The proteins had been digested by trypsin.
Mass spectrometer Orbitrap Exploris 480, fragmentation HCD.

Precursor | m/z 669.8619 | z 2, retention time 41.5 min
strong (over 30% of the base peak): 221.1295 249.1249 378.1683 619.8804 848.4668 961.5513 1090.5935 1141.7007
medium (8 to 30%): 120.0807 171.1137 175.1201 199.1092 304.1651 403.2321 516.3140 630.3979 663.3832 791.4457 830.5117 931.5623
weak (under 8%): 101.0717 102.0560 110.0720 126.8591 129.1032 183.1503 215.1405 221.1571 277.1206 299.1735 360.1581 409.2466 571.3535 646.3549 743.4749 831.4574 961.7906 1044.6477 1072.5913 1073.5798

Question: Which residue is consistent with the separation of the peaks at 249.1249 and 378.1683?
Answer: The residue mass of glutamate (E) is 129.0426, which matches the gap of 129.0434.

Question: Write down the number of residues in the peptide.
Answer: It contains 11 residues.

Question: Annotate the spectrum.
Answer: immonium Q (101.0717); immonium E (102.0560); immonium F (120.0807); int LG (171.1137); y1 (175.1201); a2 (221.1295); b2 (249.1249); int FE (277.1206); int LGQ (299.1735); y2 (304.1651); b3-H2O (360.1581); b3 (378.1683); y3 (403.2321); y4 (516.3140); y5-NH3 (646.3549); y5 (663.3832); y6 (791.4457); y7 (848.4668); y8 (961.5513); y9-H2O (1072.5913); y9 (1090.5935)

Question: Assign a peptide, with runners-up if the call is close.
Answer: TFELGQFLVER [high, 99%]
Likely interfering peptide: TPPLTSILAGITR (2+, m/z 670.41): b2 (199.1092); b4 (409.2466); y6 (630.3979); y8 (830.5117); y9 (931.5623); y10 (1044.6477); y11 (1141.7007)